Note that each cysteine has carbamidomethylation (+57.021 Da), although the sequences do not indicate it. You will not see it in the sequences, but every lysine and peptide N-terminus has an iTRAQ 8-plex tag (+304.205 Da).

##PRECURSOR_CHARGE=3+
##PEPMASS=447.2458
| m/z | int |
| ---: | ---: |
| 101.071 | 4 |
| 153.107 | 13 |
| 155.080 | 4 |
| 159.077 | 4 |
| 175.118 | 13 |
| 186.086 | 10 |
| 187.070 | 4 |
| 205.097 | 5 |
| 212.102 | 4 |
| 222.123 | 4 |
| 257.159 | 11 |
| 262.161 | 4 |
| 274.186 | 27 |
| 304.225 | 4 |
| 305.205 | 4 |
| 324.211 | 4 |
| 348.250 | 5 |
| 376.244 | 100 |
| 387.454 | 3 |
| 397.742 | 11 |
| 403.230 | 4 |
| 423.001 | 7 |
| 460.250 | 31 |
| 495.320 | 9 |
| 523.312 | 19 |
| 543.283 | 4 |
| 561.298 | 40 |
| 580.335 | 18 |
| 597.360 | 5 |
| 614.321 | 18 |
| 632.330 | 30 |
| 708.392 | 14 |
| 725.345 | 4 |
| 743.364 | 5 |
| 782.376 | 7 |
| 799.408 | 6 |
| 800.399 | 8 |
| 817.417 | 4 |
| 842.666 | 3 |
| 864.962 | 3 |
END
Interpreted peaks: 175.12 y1 +R, 274.19 y2 +V, 403.23 y3 +E, 460.25 y4 +G, 561.30 y5 +T, 632.33 y6 +A, 817.42 y8 +GQ, 376.24 b1 +A, 523.31 b2 +F, 580.34 b3 +G, 708.39 b4 +Q, 257.16 y2-NH3, 543.28 y5-H2O, 614.32 y6-H2O, 743.36 y7-NH3, 799.41 y8-H2O, 800.40 y8-NH3, 348.25 a1, 495.32 a2, 159.08 int TG, 186.09 int GQ, 187.07 int GE, 205.10 int FG, 101.07 Q immonium
Top hit: AFGQATGEVR
Posterior probability: 0.99
Modifications: only the fixed ones | Elemental formula: C51[13C]7H94N17[15N]O18 | Monoisotopic mass: 1338.7199 Da | Intensity explained: 82% | Observed mass: 1338.716 Da | Order taken from the database: none

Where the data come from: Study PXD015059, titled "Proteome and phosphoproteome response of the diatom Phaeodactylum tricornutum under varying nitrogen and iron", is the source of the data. organism=Phaeodactylum tricornutum. The sample: material: cells. For digestion, trypsin was used. Which instrument? LTQ Orbitrap Velos.